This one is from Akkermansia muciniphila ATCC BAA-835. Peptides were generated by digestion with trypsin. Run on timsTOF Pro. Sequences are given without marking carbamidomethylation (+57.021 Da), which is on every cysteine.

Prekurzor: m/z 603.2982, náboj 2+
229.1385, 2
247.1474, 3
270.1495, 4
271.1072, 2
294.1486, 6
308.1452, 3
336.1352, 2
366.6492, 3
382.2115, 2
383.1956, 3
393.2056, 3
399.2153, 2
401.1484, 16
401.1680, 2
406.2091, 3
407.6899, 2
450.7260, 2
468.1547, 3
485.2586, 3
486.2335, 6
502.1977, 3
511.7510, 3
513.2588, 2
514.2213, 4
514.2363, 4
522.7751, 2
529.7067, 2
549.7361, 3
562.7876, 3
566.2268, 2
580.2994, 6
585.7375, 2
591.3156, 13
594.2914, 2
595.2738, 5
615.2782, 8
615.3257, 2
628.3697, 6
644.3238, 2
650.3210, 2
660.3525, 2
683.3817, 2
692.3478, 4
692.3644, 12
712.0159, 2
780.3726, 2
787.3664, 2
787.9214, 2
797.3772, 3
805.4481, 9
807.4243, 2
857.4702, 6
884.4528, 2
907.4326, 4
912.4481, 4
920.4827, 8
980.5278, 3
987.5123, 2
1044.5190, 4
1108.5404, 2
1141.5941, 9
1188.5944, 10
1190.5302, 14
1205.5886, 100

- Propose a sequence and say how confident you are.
  PGMDITPTVM[+15.9949]K
Confidence: 0.99

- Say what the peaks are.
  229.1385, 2 unassigned
247.1474, 3 unassigned
270.1495, 4 unassigned
271.1072, 2 unassigned
294.1486, 6 y2
308.1452, 3 unassigned
336.1352, 2 unassigned
366.6492, 3 unassigned
382.2115, 2 unassigned
383.1956, 3 unassigned
393.2056, 3 unassigned
399.2153, 2 unassigned
401.1484, 16 b4
401.1680, 2 unassigned
406.2091, 3 unassigned
407.6899, 2 unassigned
450.7260, 2 unassigned
468.1547, 3 unassigned
485.2586, 3 unassigned
486.2335, 6 unassigned
502.1977, 3 unassigned
511.7510, 3 unassigned
513.2588, 2 unassigned
514.2213, 4 unassigned
514.2363, 4 b5
522.7751, 2 unassigned
529.7067, 2 unassigned
549.7361, 3 unassigned
562.7876, 3 unassigned
566.2268, 2 unassigned
580.2994, 6 unassigned
585.7375, 2 unassigned
591.3156, 13 y5
594.2914, 2 precursor-H2O 2+
595.2738, 5 unassigned
615.2782, 8 b6
615.3257, 2 unassigned
628.3697, 6 y6-CH4SO
644.3238, 2 unassigned
650.3210, 2 unassigned
660.3525, 2 unassigned
683.3817, 2 unassigned
692.3478, 4 unassigned
692.3644, 12 y6
712.0159, 2 unassigned
780.3726, 2 unassigned
787.3664, 2 unassigned
787.9214, 2 unassigned
797.3772, 3 unassigned
805.4481, 9 y7
807.4243, 2 unassigned
857.4702, 6 unassigned
884.4528, 2 a9
907.4326, 4 unassigned
912.4481, 4 b9
920.4827, 8 y8
980.5278, 3 unassigned
987.5123, 2 y9-CH4SO
1044.5190, 4 unassigned
1108.5404, 2 y10
1141.5941, 9 unassigned
1188.5944, 10 unassigned
1190.5302, 14 unassigned
1205.5886, 100 precursor

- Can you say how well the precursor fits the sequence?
  Calculation gives m/z 603.2989, hence an error of -1.1 ppm.

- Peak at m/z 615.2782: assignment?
  The peak at m/z 615.2782 is the ion b6, which here means the first 6 residues (PGMDIT), charge 1+.

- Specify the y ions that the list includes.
  y2, y5, y6, y7, y8 and y10.